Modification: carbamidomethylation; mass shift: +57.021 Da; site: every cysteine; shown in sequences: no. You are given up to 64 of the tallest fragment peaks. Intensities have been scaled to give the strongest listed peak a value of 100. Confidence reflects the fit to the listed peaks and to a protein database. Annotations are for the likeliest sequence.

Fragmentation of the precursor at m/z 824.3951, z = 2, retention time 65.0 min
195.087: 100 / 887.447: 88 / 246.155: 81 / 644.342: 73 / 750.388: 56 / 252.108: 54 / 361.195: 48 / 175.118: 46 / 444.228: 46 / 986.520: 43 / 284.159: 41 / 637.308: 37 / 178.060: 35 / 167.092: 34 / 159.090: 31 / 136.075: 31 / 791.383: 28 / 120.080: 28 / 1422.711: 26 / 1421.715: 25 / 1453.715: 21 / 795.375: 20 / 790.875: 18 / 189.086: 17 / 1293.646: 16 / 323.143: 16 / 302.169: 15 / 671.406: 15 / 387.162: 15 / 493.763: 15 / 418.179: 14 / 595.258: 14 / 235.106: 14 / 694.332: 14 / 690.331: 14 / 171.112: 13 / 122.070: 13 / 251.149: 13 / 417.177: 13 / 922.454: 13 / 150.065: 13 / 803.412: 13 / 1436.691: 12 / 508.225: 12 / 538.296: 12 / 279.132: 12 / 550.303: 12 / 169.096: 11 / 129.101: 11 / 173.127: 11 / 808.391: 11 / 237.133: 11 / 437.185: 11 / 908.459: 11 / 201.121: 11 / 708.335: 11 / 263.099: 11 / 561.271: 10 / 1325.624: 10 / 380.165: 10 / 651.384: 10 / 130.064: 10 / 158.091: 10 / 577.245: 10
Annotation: -
Best hit: unidentified

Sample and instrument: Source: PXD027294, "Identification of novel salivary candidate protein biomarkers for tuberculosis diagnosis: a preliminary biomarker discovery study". The sample derives from Homo sapiens. The sample: material: saliva. Protein digestion was performed with trypsin. Instrument = Q Exactive; fragmentation = HCD.